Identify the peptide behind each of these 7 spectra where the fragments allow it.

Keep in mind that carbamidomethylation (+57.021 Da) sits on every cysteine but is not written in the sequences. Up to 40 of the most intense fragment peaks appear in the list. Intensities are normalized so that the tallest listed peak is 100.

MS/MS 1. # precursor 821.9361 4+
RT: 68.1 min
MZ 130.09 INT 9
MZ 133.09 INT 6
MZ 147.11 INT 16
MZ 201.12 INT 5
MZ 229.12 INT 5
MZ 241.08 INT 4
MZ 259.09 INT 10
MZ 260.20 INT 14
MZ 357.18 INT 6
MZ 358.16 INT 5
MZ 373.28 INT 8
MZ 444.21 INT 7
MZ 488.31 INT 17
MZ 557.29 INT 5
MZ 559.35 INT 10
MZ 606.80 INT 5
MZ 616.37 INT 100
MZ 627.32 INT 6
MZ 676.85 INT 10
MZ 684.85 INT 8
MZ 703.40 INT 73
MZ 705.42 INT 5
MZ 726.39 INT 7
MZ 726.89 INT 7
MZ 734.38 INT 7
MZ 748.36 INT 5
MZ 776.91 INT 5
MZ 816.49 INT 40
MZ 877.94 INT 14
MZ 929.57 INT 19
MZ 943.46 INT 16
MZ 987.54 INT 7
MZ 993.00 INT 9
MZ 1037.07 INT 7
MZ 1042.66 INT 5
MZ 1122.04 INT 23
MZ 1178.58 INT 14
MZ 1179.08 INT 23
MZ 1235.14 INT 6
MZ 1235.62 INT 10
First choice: RFPQHTIMAGNVVTGEM[Oxidation]VEELILSGADIIK
P(correct): 65%
Other candidates: RFPQHTIM[Oxidation]AGNVVTGEMVEELILSGADIIK 35%
These differ only in where the modification sits.
Marked peaks, taking the likeliest candidate:
MZ 130.09 INT 9 [y1-NH3]
MZ 133.09 INT 6 [?]
MZ 147.11 INT 16 [y1]
MZ 201.12 INT 5 [internal-VT]
MZ 229.12 INT 5 [internal-VE]
MZ 241.08 INT 4 [internal-EE-H2O]
MZ 259.09 INT 10 [internal-EE]
MZ 260.20 INT 14 [y2]
MZ 357.18 INT 6 [internal-GADI]
MZ 358.16 INT 5 [internal-VEE]
MZ 373.28 INT 8 [y3]
MZ 444.21 INT 7 [?]
MZ 488.31 INT 17 [y4]
MZ 557.29 INT 5 [?]
MZ 559.35 INT 10 [y5]
MZ 606.80 INT 5 [?]
MZ 616.37 INT 100 [y6]
MZ 627.32 INT 6 [b11++]
MZ 676.85 INT 10 [b12++]
MZ 684.85 INT 8 [?]
MZ 703.40 INT 73 [y7]
MZ 705.42 INT 5 [?]
MZ 726.39 INT 7 [b13++]
MZ 726.89 INT 7 [b13++ 13C]
MZ 734.38 INT 7 [?]
MZ 748.36 INT 5 [b20+++]
MZ 776.91 INT 5 [b14++]
MZ 816.49 INT 40 [y8]
MZ 877.94 INT 14 [?]
MZ 929.57 INT 19 [y9]
MZ 943.46 INT 16 [b17++]
MZ 987.54 INT 7 [?]
MZ 993.00 INT 9 [b18++]
MZ 1037.07 INT 7 [?]
MZ 1042.66 INT 5 [y10]
MZ 1122.04 INT 23 [b20++]
MZ 1178.58 INT 14 [b21++]
MZ 1179.08 INT 23 [b21++ 13C]
MZ 1235.14 INT 6 [?]
MZ 1235.62 INT 10 [b11-H2O]

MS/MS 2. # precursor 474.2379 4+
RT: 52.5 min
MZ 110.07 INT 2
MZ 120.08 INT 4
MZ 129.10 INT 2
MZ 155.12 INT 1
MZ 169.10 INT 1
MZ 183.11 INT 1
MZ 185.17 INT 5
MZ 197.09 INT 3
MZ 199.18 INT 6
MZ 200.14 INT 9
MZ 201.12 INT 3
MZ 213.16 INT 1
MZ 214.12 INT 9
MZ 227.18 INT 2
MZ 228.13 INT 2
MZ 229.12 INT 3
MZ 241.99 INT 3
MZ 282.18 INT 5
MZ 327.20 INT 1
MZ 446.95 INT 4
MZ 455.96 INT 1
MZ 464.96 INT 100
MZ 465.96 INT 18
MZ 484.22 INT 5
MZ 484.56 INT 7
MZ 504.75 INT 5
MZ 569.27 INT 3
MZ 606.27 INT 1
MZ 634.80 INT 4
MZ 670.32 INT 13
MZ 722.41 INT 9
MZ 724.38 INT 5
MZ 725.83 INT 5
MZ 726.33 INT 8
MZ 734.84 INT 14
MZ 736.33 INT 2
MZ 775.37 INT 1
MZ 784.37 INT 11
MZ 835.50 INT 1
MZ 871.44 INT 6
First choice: VNIVEAMEHFGYRNSK
P(correct): 99%
Other candidates: none
Marked peaks:
MZ 110.07 INT 2 [H immonium]
MZ 120.08 INT 4 [F immonium]
MZ 129.10 INT 2 [y1-H2O]
MZ 155.12 INT 1 [?]
MZ 169.10 INT 1 [?]
MZ 183.11 INT 1 [?]
MZ 185.17 INT 5 [?]
MZ 197.09 INT 3 [b2-NH3]
MZ 199.18 INT 6 [?]
MZ 200.14 INT 9 [?]
MZ 201.12 INT 3 [?]
MZ 213.16 INT 1 [?]
MZ 214.12 INT 9 [b2]
MZ 227.18 INT 2 [?]
MZ 228.13 INT 2 [?]
MZ 229.12 INT 3 [?]
MZ 241.99 INT 3 [?]
MZ 282.18 INT 5 [?]
MZ 327.20 INT 1 [b3]
MZ 446.95 INT 4 [?]
MZ 455.96 INT 1 [?]
MZ 464.96 INT 100 [?]
MZ 465.96 INT 18 [?]
MZ 484.22 INT 5 [?]
MZ 484.56 INT 7 [?]
MZ 504.75 INT 5 [y8++]
MZ 569.27 INT 3 [y9++]
MZ 606.27 INT 1 [?]
MZ 634.80 INT 4 [y10++]
MZ 670.32 INT 13 [y11++]
MZ 722.41 INT 9 [?]
MZ 724.38 INT 5 [y6]
MZ 725.83 INT 5 [y12-H2O++]
MZ 726.33 INT 8 [y12-NH3++]
MZ 734.84 INT 14 [y12++]
MZ 736.33 INT 2 [?]
MZ 775.37 INT 1 [y13-H2O++]
MZ 784.37 INT 11 [y13++]
MZ 835.50 INT 1 [?]
MZ 871.44 INT 6 [y7]

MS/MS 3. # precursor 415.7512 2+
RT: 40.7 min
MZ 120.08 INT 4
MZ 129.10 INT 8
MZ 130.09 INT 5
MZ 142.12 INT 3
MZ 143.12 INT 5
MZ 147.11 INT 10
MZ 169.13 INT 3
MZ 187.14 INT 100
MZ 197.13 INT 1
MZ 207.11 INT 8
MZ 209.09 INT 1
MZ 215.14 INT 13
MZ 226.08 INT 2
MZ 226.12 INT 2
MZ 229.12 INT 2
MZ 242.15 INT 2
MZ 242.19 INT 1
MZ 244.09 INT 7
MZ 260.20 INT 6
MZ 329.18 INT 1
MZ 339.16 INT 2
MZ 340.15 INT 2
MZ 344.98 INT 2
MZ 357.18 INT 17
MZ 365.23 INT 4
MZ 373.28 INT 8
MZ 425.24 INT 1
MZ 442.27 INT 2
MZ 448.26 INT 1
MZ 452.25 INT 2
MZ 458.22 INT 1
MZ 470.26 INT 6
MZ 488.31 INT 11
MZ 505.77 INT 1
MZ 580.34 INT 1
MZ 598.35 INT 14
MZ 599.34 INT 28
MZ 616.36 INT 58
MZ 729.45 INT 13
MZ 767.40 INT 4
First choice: TLQDLLK
P(correct): 99%
Other candidates: none
Marked peaks:
MZ 120.08 INT 4 [?]
MZ 129.10 INT 8 [y1-H2O]
MZ 130.09 INT 5 [y1-NH3]
MZ 142.12 INT 3 [?]
MZ 143.12 INT 5 [?]
MZ 147.11 INT 10 [y1]
MZ 169.13 INT 3 [?]
MZ 187.14 INT 100 [a2]
MZ 197.13 INT 1 [b2-H2O]
MZ 207.11 INT 8 [?]
MZ 209.09 INT 1 [?]
MZ 215.14 INT 13 [b2]
MZ 226.08 INT 2 [?]
MZ 226.12 INT 2 [?]
MZ 229.12 INT 2 [internal-DL]
MZ 242.15 INT 2 [internal-LQ]
MZ 242.19 INT 1 [y2-H2O]
MZ 244.09 INT 7 [internal-QD]
MZ 260.20 INT 6 [y2]
MZ 329.18 INT 1 [?]
MZ 339.16 INT 2 [?]
MZ 340.15 INT 2 [?]
MZ 344.98 INT 2 [?]
MZ 357.18 INT 17 [internal-LQD]
MZ 365.23 INT 4 [y6++]
MZ 373.28 INT 8 [y3]
MZ 425.24 INT 1 [?]
MZ 442.27 INT 2 [?]
MZ 448.26 INT 1 [?]
MZ 452.25 INT 2 [?]
MZ 458.22 INT 1 [b4]
MZ 470.26 INT 6 [internal-LQDL]
MZ 488.31 INT 11 [y4]
MZ 505.77 INT 1 [?]
MZ 580.34 INT 1 [?]
MZ 598.35 INT 14 [y5-H2O]
MZ 599.34 INT 28 [y5-NH3]
MZ 616.36 INT 58 [y5]
MZ 729.45 INT 13 [y6]
MZ 767.40 INT 4 [?]

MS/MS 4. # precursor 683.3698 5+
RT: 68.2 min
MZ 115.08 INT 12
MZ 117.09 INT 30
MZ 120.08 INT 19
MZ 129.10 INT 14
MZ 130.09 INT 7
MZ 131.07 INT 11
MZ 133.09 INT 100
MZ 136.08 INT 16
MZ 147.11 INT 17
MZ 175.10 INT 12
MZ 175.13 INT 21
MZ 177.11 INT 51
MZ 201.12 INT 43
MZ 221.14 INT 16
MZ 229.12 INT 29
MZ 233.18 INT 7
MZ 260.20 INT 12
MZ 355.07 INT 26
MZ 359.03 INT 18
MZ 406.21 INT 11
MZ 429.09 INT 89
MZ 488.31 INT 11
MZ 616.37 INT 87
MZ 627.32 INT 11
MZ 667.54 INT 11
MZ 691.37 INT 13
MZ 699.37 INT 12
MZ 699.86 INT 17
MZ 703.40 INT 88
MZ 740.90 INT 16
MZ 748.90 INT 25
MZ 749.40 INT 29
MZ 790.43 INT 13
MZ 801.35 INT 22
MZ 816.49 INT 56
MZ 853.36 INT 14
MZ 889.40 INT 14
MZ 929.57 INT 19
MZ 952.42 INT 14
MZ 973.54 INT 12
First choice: KRFPQHTIMAGNVVTGEM[Oxidation]VEELILSGADIIK
P(correct): 80%
Other candidates: KRFPQHTIM[Oxidation]AGNVVTGEMVEELILSGADIIK 5%
These differ only in where the modification sits.
Marked peaks, taking the likeliest candidate:
MZ 115.08 INT 12 [?]
MZ 117.09 INT 30 [?]
MZ 120.08 INT 19 [F immonium]
MZ 129.10 INT 14 [y1-H2O]
MZ 130.09 INT 7 [y1-NH3]
MZ 131.07 INT 11 [?]
MZ 133.09 INT 100 [?]
MZ 136.08 INT 16 [?]
MZ 147.11 INT 17 [y1]
MZ 175.10 INT 12 [?]
MZ 175.13 INT 21 [?]
MZ 177.11 INT 51 [b4+++]
MZ 201.12 INT 43 [?]
MZ 221.14 INT 16 [?]
MZ 229.12 INT 29 [?]
MZ 233.18 INT 7 [?]
MZ 260.20 INT 12 [y2]
MZ 355.07 INT 26 [?]
MZ 359.03 INT 18 [?]
MZ 406.21 INT 11 [?]
MZ 429.09 INT 89 [?]
MZ 488.31 INT 11 [y4]
MZ 616.37 INT 87 [y6]
MZ 627.32 INT 11 [?]
MZ 667.54 INT 11 [?]
MZ 691.37 INT 13 [b12++]
MZ 699.37 INT 12 [?]
MZ 699.86 INT 17 [?]
MZ 703.40 INT 88 [y7]
MZ 740.90 INT 16 [b13++]
MZ 748.90 INT 25 [?]
MZ 749.40 INT 29 [?]
MZ 790.43 INT 13 [b14++]
MZ 801.35 INT 22 [?]
MZ 816.49 INT 56 [y8]
MZ 853.36 INT 14 [?]
MZ 889.40 INT 14 [?]
MZ 929.57 INT 19 [y9]
MZ 952.42 INT 14 [?]
MZ 973.54 INT 12 [?]

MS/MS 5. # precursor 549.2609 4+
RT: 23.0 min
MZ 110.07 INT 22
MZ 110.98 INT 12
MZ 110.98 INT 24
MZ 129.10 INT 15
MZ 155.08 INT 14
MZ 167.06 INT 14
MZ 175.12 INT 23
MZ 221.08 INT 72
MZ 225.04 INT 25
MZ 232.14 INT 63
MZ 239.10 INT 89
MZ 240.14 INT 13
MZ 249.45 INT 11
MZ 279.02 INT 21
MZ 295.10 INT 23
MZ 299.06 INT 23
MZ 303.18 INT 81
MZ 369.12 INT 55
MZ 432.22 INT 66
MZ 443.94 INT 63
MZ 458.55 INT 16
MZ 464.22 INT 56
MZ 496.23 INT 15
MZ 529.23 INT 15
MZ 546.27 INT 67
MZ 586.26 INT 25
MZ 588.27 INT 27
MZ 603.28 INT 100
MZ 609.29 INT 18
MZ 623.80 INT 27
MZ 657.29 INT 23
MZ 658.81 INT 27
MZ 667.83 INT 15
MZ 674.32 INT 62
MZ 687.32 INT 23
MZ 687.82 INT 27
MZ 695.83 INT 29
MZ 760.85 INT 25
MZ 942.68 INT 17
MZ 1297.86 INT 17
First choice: EAEKFGQGAHHAAGQAGNEAGR selected as M+1
P(correct): 90%
Other candidates: none
Marked peaks:
MZ 110.07 INT 22 [H immonium]
MZ 110.98 INT 12 [?]
MZ 110.98 INT 24 [?]
MZ 129.10 INT 15 [?]
MZ 155.08 INT 14 [?]
MZ 167.06 INT 14 [?]
MZ 175.12 INT 23 [y1]
MZ 221.08 INT 72 [?]
MZ 225.04 INT 25 [?]
MZ 232.14 INT 63 [y2]
MZ 239.10 INT 89 [?]
MZ 240.14 INT 13 [?]
MZ 249.45 INT 11 [?]
MZ 279.02 INT 21 [?]
MZ 295.10 INT 23 [?]
MZ 299.06 INT 23 [?]
MZ 303.18 INT 81 [y3]
MZ 369.12 INT 55 [?]
MZ 432.22 INT 66 [y4]
MZ 443.94 INT 63 [?]
MZ 458.55 INT 16 [?]
MZ 464.22 INT 56 [?]
MZ 496.23 INT 15 [?]
MZ 529.23 INT 15 [y5-NH3]
MZ 546.27 INT 67 [y5]
MZ 586.26 INT 25 [y6-NH3]
MZ 588.27 INT 27 [b5-NH3]
MZ 603.28 INT 100 [y6]
MZ 609.29 INT 18 [?]
MZ 623.80 INT 27 [?]
MZ 657.29 INT 23 [y7-NH3]
MZ 658.81 INT 27 [b13-H2O++]
MZ 667.83 INT 15 [b13++]
MZ 674.32 INT 62 [y7]
MZ 687.32 INT 23 [b14-H2O++]
MZ 687.82 INT 27 [b14-NH3++]
MZ 695.83 INT 29 [?]
MZ 760.85 INT 25 [?]
MZ 942.68 INT 17 [?]
MZ 1297.86 INT 17 [?]

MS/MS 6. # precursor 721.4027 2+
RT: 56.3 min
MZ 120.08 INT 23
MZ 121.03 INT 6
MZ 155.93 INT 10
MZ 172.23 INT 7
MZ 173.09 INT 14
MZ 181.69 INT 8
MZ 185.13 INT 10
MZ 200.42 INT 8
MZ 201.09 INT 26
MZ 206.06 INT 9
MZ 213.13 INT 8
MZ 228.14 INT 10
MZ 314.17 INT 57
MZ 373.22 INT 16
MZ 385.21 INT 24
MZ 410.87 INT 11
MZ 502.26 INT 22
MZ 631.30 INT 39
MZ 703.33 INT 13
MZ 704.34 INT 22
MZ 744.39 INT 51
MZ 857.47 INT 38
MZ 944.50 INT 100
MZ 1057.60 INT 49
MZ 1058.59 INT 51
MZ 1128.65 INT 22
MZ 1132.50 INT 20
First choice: AELALSLLQ[Deamidated]ETPR
P(correct): 99%
Other candidates: none
Marked peaks:
MZ 120.08 INT 23 [?]
MZ 121.03 INT 6 [?]
MZ 155.93 INT 10 [?]
MZ 172.23 INT 7 [?]
MZ 173.09 INT 14 [a2]
MZ 181.69 INT 8 [?]
MZ 185.13 INT 10 [internal-LA]
MZ 200.42 INT 8 [?]
MZ 201.09 INT 26 [b2]
MZ 206.06 INT 9 [?]
MZ 213.13 INT 8 [?]
MZ 228.14 INT 10 [?]
MZ 314.17 INT 57 [b3]
MZ 373.22 INT 16 [y3]
MZ 385.21 INT 24 [b4]
MZ 410.87 INT 11 [?]
MZ 502.26 INT 22 [y4]
MZ 631.30 INT 39 [y5]
MZ 703.33 INT 13 [?]
MZ 704.34 INT 22 [?]
MZ 744.39 INT 51 [y6]
MZ 857.47 INT 38 [y7]
MZ 944.50 INT 100 [y8]
MZ 1057.60 INT 49 [y9]
MZ 1058.59 INT 51 [y9 13C]
MZ 1128.65 INT 22 [?]
MZ 1132.50 INT 20 [?]

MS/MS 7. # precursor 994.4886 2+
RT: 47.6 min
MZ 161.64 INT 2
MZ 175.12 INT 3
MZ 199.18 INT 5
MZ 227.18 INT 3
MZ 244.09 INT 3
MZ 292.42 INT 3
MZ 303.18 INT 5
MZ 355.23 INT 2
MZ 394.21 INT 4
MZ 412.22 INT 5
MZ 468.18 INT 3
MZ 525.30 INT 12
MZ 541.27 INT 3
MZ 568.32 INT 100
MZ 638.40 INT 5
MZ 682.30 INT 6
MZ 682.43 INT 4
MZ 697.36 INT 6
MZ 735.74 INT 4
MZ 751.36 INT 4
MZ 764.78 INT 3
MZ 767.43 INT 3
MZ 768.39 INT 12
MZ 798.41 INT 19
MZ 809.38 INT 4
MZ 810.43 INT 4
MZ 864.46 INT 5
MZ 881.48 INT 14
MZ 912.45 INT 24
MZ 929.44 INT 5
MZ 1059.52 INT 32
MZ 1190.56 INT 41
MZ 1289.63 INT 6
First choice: LLQDN[Deamidated]NVMFNTEPPAGAR
P(correct): 45%
Other candidates: LLQDNN[Deamidated]VMFNTEPPAGAR 40%; LLQ[Deamidated]DNNVMFNTEPPAGAR 10%
These differ only in where the modification sits.
Marked peaks, taking the likeliest candidate:
MZ 161.64 INT 2 [?]
MZ 175.12 INT 3 [y1]
MZ 199.18 INT 5 [a2]
MZ 227.18 INT 3 [b2]
MZ 244.09 INT 3 [internal-QD]
MZ 292.42 INT 3 [?]
MZ 303.18 INT 5 [y3]
MZ 355.23 INT 2 [b3]
MZ 394.21 INT 4 [internal-PPAGA]
MZ 412.22 INT 5 [?]
MZ 468.18 INT 3 [?]
MZ 525.30 INT 12 [?]
MZ 541.27 INT 3 [?]
MZ 568.32 INT 100 [y6]
MZ 638.40 INT 5 [?]
MZ 682.30 INT 6 [b6-NH3]
MZ 682.43 INT 4 [?]
MZ 697.36 INT 6 [y7]
MZ 735.74 INT 4 [?]
MZ 751.36 INT 4 [?]
MZ 764.78 INT 3 [?]
MZ 767.43 INT 3 [?]
MZ 768.39 INT 12 [?]
MZ 798.41 INT 19 [b7]
MZ 809.38 INT 4 [?]
MZ 810.43 INT 4 [?]
MZ 864.46 INT 5 [?]
MZ 881.48 INT 14 [?]
MZ 912.45 INT 24 [y9]
MZ 929.44 INT 5 [b8]
MZ 1059.52 INT 32 [y10]
MZ 1190.56 INT 41 [b10]
MZ 1289.63 INT 6 [y12]

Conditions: Sampled organism(s): Homo sapiens. Digestion: trypsin. The technique used to fragment the peptides was HCD.